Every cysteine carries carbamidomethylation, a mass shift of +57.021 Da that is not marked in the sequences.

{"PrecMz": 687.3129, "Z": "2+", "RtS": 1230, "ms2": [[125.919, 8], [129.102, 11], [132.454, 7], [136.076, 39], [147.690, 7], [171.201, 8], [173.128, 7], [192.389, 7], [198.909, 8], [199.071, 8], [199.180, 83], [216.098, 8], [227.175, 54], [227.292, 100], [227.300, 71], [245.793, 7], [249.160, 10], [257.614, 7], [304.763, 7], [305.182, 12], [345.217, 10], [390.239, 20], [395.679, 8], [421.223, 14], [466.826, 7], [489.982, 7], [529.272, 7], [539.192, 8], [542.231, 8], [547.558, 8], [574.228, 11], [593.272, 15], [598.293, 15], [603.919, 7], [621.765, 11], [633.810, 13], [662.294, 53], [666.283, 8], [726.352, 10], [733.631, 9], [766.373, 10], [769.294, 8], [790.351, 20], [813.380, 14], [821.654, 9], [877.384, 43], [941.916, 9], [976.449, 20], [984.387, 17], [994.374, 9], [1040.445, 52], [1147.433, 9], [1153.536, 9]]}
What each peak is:
m/z 769.294: y6
m/z 984.387: y8
m/z 574.228: y9++
m/z 227.175: b2
m/z 390.239: b3
m/z 621.765: y10-H2O++
m/z 199.180: a2
m/z 539.192: int(YSQC)
m/z 136.076: Imm-Y
Peptide: ILYSQCGDVM[Dioxidation]R [unlikely]

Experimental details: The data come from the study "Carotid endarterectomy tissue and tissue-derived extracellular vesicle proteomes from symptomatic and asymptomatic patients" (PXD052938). The material is from Homo sapiens. The protein sample was treated with trypsin for digestion. Measured on Orbitrap Exploris 480 (HCD).